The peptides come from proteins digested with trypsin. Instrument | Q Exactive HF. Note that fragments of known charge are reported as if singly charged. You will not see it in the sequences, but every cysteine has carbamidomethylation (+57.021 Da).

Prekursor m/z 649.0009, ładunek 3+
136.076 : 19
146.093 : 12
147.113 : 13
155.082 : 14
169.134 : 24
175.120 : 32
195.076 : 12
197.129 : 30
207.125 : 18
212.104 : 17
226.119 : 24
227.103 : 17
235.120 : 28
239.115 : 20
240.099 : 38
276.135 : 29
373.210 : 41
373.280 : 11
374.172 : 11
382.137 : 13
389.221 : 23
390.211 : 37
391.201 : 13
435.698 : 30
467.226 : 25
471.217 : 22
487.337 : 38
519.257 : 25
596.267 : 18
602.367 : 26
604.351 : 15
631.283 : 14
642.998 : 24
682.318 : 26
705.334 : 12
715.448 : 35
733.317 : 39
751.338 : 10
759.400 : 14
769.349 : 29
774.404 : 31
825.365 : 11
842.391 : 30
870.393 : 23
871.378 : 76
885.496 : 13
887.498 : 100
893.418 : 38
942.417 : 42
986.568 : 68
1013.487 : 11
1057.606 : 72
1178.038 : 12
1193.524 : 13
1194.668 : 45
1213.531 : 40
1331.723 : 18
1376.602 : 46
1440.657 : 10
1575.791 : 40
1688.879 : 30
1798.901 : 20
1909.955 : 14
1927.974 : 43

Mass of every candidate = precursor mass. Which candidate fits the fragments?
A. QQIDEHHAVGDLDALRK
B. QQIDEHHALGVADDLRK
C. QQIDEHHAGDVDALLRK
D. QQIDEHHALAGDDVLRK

A fits best. Counting the matched b and y ions gives 13 for A, 9 for B, 10 for C and 10 for D.

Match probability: 99%
Fragment assignments:
  887.498 y8
  871.378 b7-NH3
  1057.606 y10
  986.568 y9
  1194.668 y11
  942.417 b8-NH3
  1213.531 b11-NH3
  1575.791 y14
  487.337 y4
  240.099 b2-NH3
  715.448 y6
  1688.879 y15
  435.698 b7-H2O++
  602.367 y5
  467.226 b4-H2O
  642.998 precursor-H2O+++
  870.393 b7-H2O
  471.217 b8-H2O++
  239.115 b2-H2O
  1798.901 b16
  596.267 b5-H2O
  1331.723 y12
  147.113 y1
  382.137 internal DEH
  1440.657 b13-H2O
  751.338 b6